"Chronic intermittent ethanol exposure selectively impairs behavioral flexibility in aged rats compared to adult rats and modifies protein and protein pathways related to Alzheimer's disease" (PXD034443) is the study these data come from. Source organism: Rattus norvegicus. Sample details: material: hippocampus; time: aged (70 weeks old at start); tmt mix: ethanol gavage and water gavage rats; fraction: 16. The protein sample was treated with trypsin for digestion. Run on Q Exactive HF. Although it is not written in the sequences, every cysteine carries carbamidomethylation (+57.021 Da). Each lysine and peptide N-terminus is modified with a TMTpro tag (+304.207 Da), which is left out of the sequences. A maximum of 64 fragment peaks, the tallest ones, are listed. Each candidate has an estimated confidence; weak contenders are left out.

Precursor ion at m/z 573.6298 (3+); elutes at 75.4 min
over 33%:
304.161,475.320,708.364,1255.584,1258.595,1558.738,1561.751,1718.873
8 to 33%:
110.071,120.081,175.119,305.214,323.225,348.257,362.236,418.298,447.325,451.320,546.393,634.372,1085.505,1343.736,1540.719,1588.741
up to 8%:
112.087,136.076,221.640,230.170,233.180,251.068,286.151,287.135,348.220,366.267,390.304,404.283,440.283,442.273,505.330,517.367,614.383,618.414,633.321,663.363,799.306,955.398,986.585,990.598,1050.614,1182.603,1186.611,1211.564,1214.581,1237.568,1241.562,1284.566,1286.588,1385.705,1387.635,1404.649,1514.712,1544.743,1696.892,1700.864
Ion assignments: 175.119 y1, 304.161 y2, 633.321 y5, 1085.505 y9, 418.298 b1, 505.330 b2, 634.372 b3, 286.151 y2-H2O, 287.135 y2-NH3, 955.398 y8-NH3, 1284.566 y11-NH3, 390.304 a1, 1718.873 precursor, 112.087 Imm-R-NH3, 305.214 intact tag
ID: ISELTSELTDER with a sodium ion in place of a proton (+21.982 Da) (unlocalised), probability 0.90
Protein match: Unconventional myosin-XVIIIa (Myo18a, D3ZFD0); Protein's organism: Rattus norvegicus